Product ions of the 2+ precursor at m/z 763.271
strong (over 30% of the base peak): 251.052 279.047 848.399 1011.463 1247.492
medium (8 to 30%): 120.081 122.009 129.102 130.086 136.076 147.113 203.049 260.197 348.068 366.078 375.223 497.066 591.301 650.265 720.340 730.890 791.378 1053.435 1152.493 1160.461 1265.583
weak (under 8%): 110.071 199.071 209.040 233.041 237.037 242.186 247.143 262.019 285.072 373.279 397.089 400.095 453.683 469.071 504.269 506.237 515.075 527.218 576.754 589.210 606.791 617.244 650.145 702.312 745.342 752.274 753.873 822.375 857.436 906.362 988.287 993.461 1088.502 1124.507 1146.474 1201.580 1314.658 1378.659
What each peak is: 122.009 is a1, 129.102 is y1-18, 130.086 is y1-17, 136.076 is immonium Y, 147.113 is y1, 209.040 is int. SC(+45.99)-28, 237.037 is int. SC(+45.99), 242.186 is y2-18, 251.052 is a2, 260.197 is y2, 279.047 is b2, 348.068 is b3-18, 366.078 is b3, 375.223 is y3, 497.066 is b4-18, 504.269 is y4, 506.237 is y9^2+, 515.075 is b4, 591.301 is y5, 720.340 is y6, 791.378 is y7, 848.399 is y8, 993.461 is y9-18, 1011.463 is y9, 1160.461 is y10, 1247.492 is y11
Match: C(+45.99)ESC(+45.99)YGAESEDIK, probability 99%
Calculated monoisotopic mass: 1524.5241 Da | Bond coverage: 11 of 12 | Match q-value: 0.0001 | Source protein: Endoplasmic reticulum-Golgi intermediate compartment protein (Ergic3, D3ZU83) | Protein positions: 197-209 | Species: Rattus norvegicus | Measured neutral mass: 1524.527 Da | Stretches of unproven order: C1-E2

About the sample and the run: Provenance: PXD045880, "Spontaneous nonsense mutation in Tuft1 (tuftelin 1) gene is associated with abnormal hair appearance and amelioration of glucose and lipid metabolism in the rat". Material from Rattus norvegicus was analysed. The sample: strain: BXH6 recombinant inbred; material: liver; genotype: Tuft1 nonsense mutant. Protease: trypsin. Acquisition: HCD on Orbitrap Exploris 480.